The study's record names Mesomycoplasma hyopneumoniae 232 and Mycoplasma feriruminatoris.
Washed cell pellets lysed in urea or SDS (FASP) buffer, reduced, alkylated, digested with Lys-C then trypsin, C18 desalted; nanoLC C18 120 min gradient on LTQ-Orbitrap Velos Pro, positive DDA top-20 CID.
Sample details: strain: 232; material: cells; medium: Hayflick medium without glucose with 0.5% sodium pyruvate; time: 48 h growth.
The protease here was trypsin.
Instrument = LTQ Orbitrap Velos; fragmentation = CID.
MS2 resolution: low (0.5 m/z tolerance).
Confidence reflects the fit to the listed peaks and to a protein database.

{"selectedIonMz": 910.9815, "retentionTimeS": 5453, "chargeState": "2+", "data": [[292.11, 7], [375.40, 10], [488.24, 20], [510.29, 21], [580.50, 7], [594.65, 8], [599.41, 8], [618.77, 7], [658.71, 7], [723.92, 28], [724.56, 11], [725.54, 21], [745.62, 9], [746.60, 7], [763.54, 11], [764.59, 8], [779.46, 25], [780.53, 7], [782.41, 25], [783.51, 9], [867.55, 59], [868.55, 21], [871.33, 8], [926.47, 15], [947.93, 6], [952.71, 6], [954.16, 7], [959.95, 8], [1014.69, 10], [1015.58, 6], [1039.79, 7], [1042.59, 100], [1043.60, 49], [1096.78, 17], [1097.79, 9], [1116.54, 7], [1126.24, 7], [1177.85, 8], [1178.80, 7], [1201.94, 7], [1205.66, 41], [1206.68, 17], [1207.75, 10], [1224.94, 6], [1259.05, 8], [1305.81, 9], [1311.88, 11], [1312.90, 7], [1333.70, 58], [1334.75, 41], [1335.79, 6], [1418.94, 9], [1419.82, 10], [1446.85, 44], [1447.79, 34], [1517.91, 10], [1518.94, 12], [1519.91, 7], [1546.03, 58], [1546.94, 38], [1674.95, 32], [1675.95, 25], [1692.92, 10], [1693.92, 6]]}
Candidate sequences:
1. [Gln->pyro-Glu]-QRIESQGLFYQLVEK, probability 99%
Monoisotopic mass: 1819.9468 Da
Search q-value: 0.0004
Source protein: transketolase (tktA, Q600M4)
Position in protein: 200-214
Stretches of unproven order: Q1-E4, S5-Q6
Labelled peaks: 375.40 y3 +VEK, 488.24 y4 +L, 779.46 y6 +YQ, 926.47 y7 +F, 1039.79 y8 +L, 1096.78 y9 +G, 1311.88 y11 +SQ, 510.29 b4, 725.54 b6 +SQ, 782.41 b7 +G, 1042.59 b9 +LF, 1205.66 b10 +Y, 1333.70 b11 +Q, 1446.85 b12 +L, 723.92 b12++, 1546.03 b13 +V, 1674.95 b14 +E, 599.41 y5-NH3, 1692.92 y14-NH3, 580.50 b5-NH3, 867.55 a8, 1517.91 a13, 780.53 y6 13C, 783.51 b7 13C, 1043.60 b9 13C, 1097.79 y9 13C, 1312.90 y11 13C, 1334.75 b11 13C, 1447.79 b12 13C, 1546.94 b13 13C, 1675.95 b14 13C, 1693.92 y14-NH3 13C